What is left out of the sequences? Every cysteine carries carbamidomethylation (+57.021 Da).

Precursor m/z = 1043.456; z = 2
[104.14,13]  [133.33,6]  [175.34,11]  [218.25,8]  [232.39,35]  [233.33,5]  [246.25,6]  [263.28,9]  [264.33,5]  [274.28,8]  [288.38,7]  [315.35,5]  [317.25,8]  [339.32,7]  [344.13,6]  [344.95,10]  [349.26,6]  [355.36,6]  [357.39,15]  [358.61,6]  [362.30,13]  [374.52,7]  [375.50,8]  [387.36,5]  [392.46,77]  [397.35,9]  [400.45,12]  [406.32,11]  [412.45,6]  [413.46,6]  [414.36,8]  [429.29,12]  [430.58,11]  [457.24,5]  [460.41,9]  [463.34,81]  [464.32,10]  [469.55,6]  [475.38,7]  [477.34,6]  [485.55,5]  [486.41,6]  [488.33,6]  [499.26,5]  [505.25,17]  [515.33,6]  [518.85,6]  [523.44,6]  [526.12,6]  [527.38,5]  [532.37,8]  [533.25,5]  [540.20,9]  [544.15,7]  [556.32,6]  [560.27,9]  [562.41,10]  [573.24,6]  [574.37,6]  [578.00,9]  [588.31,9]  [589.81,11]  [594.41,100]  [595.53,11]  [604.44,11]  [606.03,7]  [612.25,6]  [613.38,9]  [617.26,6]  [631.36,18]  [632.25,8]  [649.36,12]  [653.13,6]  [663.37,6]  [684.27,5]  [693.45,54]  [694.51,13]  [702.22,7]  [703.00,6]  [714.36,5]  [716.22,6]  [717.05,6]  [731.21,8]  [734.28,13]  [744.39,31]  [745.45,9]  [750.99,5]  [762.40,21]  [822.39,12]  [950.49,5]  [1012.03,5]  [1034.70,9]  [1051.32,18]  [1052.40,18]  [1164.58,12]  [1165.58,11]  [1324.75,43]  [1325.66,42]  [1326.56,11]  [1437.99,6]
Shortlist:
1. VGMGCGSICITQEVMACGR [99%]
PTMs: only the fixed ones
Formula: C81H140N26O28S5
Share of listed intensity explained: 55%
Bonds covered: 14 of 18
What each peak is: 104.14 (imm(M)) | 175.34 (y1) | 232.39 (y2) | 288.38 (b3) | 317.25 (a4) | 392.46 (y3) | 463.34 (y4) | 464.32 (y4 isotope) | 477.34 (a5) | 505.25 (b5) | 562.41 (b6) | 594.41 (y5) | 595.53 (y5 isotope) | 631.36 (b7-H2O) | 632.25 (b7-H2O isotope) | 649.36 (b7) | 693.45 (y6) | 694.51 (y6 isotope) | 744.39 (b8-H2O) | 745.45 (b8-H2O isotope) | 762.40 (b8) | 822.39 (y7) | 950.49 (y8) | 1034.70 (precursor-H2O 2+) | 1164.58 (y10) | 1324.75 (y11) | 1325.66 (y11 isotope)

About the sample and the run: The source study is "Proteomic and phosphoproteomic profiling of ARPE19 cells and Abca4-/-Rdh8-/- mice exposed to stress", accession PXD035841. Species listed for the study: Homo sapiens and Mus musculus. Sample conditions: genotype: Abca4-/-Rdh8-/- double knockout; material: retina. The peptides result from digestion with trypsin. Acquisition details: instrument Orbitrap Fusion Lumos, fragmentation HCD. Low-resolution MS/MS; allow 0.5 m/z on fragment masses.